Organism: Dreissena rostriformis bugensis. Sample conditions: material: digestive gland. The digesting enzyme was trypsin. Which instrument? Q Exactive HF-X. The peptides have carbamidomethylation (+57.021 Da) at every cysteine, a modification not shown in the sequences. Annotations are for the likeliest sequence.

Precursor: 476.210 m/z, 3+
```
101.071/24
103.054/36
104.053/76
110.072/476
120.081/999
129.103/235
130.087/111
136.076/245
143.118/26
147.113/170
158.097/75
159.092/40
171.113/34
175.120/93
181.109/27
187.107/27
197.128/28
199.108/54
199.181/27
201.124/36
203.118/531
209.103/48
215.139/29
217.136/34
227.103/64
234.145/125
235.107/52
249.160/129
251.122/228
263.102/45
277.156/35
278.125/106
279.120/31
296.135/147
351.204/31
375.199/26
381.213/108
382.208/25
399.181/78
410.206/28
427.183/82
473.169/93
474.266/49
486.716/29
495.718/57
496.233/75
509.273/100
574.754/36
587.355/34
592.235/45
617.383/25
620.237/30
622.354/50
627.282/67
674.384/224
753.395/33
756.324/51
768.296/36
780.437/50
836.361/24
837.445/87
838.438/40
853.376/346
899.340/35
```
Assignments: 147.113 = y1, 234.145 = y2, 381.213 = y3, 627.282 = y5, 756.324 = y6, 853.376 = y7, 495.718 = y8^2+, 427.183 = y11^3+, 129.103 = y1-H2O, 130.087 = y1-NH3, 486.716 = y8-H2O^2+, 181.109 = internal AH-CO, 199.108 = internal PE-CO, 209.103 = internal AH, 227.103 = internal PE, 235.107 = internal FS, 263.102 = internal DF, 473.169 = internal PEMD, 620.237 = internal PEMDF, 104.053 = immonium M, 110.072 = immonium H, 120.081 = immonium F
Match: FM[Oxidation]AAHPEMDFSK
Estimated confidence: firm
Modified residues: oxidation on M2
Formula: C63H91N15O19S2
Explained intensity: 52%
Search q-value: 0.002
Neutral mass: 1425.608 Da
Residues whose order the peaks leave open: M2-A4, M8-D9